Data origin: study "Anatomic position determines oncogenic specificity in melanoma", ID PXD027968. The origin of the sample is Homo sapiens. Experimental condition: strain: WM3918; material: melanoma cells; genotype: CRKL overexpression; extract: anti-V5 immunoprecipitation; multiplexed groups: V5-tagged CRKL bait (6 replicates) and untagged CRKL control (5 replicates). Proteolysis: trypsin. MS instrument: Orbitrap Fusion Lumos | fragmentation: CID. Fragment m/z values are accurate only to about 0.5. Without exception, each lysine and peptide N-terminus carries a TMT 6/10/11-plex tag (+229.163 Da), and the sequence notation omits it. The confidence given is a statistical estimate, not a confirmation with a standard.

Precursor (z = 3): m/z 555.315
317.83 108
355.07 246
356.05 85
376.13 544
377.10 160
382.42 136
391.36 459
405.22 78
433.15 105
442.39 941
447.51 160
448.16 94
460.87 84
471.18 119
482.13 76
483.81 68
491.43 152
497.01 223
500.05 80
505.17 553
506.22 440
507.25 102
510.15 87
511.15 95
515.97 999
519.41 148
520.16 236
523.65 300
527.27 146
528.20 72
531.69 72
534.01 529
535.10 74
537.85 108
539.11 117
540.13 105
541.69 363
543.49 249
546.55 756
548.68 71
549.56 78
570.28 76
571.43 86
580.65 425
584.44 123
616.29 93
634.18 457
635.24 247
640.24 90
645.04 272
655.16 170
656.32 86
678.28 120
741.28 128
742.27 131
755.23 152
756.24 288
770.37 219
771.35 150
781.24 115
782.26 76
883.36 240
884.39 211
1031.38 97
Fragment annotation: b7(2+) (515.97), b6(2+) (442.39), y2 (505.17), y1 (376.13), y3 (634.18), b8(2+) (580.65), y3 iso1 (635.24), b6 (883.36), b5 (770.37), y5(2+) (447.51), y1 iso1 (377.10), b2 (471.18), y4 (781.24), b6-H2O(2+) (433.15), y7-H2O(2+) (531.69)
Sequence: IQIADLM[Oxidation]EEK [0.99]
Mods: oxidation on M7
Backbone bonds with an ion: 6 of 9